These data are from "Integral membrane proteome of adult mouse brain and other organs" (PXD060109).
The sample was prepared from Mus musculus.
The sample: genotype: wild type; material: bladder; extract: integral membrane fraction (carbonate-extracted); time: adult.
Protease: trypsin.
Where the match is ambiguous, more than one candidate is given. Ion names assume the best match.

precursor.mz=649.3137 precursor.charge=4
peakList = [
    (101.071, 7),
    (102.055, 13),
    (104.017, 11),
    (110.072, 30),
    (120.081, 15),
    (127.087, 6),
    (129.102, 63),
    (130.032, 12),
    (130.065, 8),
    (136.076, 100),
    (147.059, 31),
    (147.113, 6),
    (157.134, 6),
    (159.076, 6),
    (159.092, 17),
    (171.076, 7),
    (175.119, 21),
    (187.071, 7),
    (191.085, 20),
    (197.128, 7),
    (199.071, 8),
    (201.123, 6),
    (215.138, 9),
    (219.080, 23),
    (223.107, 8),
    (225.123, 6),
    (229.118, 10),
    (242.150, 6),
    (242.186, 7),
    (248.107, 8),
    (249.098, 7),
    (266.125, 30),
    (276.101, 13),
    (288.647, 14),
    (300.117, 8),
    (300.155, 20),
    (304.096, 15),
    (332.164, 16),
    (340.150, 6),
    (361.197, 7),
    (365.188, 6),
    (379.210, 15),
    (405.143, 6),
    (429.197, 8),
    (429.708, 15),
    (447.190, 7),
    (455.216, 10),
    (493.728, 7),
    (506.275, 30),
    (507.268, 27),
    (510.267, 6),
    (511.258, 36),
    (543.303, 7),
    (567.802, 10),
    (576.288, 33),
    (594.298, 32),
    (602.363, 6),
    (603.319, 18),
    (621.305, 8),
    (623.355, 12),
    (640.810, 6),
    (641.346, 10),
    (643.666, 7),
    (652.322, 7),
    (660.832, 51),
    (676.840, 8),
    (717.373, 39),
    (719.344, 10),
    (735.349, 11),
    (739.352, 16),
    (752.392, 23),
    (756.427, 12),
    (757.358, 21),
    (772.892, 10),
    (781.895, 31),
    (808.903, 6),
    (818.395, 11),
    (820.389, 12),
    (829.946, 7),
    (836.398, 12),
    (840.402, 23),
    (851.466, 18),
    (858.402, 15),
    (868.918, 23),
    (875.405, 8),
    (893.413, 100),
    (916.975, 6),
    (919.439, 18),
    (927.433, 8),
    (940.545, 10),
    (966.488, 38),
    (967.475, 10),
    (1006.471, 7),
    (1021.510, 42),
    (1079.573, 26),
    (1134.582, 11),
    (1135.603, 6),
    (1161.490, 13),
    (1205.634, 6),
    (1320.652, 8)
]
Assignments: Imm-Q 101.07; Imm-E 102.06; Imm-H 110.07; Imm-Y 136.08; GT internal 159.08; y1 175.12; DA internal 187.07; SL internal 201.12; ID internal 229.12; QI internal 242.15; LK internal 242.19; TC[Propionamide]-CO internal 248.11; b2-NH3 249.10; b2 266.13; TC[Propionamide] internal 276.10; b5-H2O++ 288.65; IDA internal 300.16; C[Propionamide]E internal 304.10; SLM internal 332.16; b3-H2O 361.20; b3 379.21; TC[Propionamide]E internal 405.14; EIDA internal 429.20; b7++ 429.71; DSLM internal 447.19; y4 506.28; b4 507.27; y9++ 511.26; y10++ 567.80; b5-H2O 576.29; b5 594.30; y11++ 603.32; y5 621.31; y12-NH3++ 652.32; y12++ 660.83; y13++ 717.37; y6 735.35; y19+++ 739.35; b6 757.36; y14-H2O++ 772.89; y14++ 781.90; y7 836.40; b7-H2O 840.40; b7 858.40; y15++ 868.92; y8-H2O 875.41; y8 893.41; y16++ 919.44; y9 1021.51; y10 1134.58; b9 1161.49; y11 1205.63; y12 1320.65
Proposed peptide: HQIQSYTC[Propionamide]EIDALKGTNDSLMR, 90%
Mods: propionamide on C8
Error: -0.3 ppm
Protein match: Desmin (Des, P31001)
Location: 325-346
Neutral mass: 2593.226 Da